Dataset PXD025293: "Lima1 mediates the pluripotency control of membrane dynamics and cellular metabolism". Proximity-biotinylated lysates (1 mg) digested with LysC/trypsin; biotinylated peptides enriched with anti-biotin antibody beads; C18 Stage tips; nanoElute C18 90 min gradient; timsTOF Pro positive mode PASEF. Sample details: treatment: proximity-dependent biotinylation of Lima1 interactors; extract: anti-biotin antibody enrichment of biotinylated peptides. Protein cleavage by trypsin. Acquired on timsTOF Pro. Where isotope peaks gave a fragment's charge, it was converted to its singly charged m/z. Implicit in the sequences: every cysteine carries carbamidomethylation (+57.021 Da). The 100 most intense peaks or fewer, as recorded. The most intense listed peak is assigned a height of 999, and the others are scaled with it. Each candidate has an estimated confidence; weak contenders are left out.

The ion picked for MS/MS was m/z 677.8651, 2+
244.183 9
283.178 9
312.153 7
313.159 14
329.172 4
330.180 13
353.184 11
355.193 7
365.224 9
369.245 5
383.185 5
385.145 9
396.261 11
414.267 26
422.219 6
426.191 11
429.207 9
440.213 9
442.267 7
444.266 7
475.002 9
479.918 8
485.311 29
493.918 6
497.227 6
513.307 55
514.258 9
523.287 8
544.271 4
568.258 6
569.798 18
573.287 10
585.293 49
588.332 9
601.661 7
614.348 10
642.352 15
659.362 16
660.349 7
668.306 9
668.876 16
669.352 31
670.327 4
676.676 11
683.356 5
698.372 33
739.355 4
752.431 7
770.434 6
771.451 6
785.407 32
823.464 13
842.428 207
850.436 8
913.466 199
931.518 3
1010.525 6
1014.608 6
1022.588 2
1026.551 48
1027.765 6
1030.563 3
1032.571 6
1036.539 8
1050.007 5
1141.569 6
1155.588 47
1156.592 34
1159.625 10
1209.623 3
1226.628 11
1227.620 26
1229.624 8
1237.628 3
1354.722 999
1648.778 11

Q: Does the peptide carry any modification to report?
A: No.

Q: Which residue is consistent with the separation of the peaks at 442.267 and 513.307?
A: That is a gap of 71.040, so it matches alanine (A) (residue mass 71.037).

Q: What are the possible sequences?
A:
#1 KAEIAGSIAAHMR [very strong]

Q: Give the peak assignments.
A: 312.153 (b3-NH3) | 414.267 (a4) | 426.191 (y3-NH3) | 442.267 (b4) | 485.311 (a5) | 497.227 (y4-NH3) | 513.307 (b5) | 514.258 (y4) | 585.293 (y5) | 669.352 (prec-NH3²⁺) | 698.372 (y6) | 752.431 (b8-H2O) | 770.434 (b8) | 785.407 (y7) | 823.464 (b9-H2O) | 842.428 (y8) | 913.466 (y9) | 1026.551 (y10) | 1155.588 (y11) | 1156.592 (y11+i) | 1226.628 (y12) | 1354.722 (prec)

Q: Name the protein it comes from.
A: Protein SCO1 homolog, mitochondrial (Sco1, Q5SUC9), residues 266 to 278.